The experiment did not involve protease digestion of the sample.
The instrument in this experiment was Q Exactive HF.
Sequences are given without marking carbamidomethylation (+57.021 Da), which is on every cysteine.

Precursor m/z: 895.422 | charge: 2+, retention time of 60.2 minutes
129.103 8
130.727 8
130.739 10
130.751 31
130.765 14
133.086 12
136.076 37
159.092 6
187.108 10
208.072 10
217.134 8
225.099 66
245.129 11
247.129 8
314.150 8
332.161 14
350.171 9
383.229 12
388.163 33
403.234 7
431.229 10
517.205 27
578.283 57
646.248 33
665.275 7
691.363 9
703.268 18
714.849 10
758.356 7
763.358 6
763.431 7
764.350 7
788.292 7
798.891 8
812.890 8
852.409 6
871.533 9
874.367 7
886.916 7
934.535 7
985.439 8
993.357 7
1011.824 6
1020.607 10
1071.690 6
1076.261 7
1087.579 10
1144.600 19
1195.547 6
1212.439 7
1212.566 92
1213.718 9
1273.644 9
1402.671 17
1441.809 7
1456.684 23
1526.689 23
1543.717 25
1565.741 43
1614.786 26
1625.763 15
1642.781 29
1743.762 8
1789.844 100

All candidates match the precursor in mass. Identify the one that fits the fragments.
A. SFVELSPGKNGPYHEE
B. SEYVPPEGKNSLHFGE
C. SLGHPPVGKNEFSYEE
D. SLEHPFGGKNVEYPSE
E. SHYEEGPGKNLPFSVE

Choice E (SHYEEGPGKNLPFSVE).

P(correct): 0.99
Peak annotations: 136.076 is Y immonium, 187.108 is int. SV, 217.134 is int. PF-CO, 225.099 is b2, 245.129 is int. PF, 247.129 is y2, 314.150 is int. PFS-H2O, 332.161 is int. PFS, 388.163 is b3, 431.229 is int. PFSV, 517.205 is b4, 578.283 is y5, 646.248 is b5, 691.363 is y6, 703.268 is b6, 763.358 is b14-H2O++, 812.890 is b15-H2O++, 886.916 is p-NH3++, 985.439 is b9, 1087.579 is y10, 1144.600 is y11, 1195.547 is b11-NH3, 1212.566 is b11, 1273.644 is y12, 1456.684 is b13, 1526.689 is b14-NH3, 1543.717 is b14, 1565.741 is y14, 1614.786 is a15, 1625.763 is b15-NH3, 1642.781 is b15, 1789.844 is p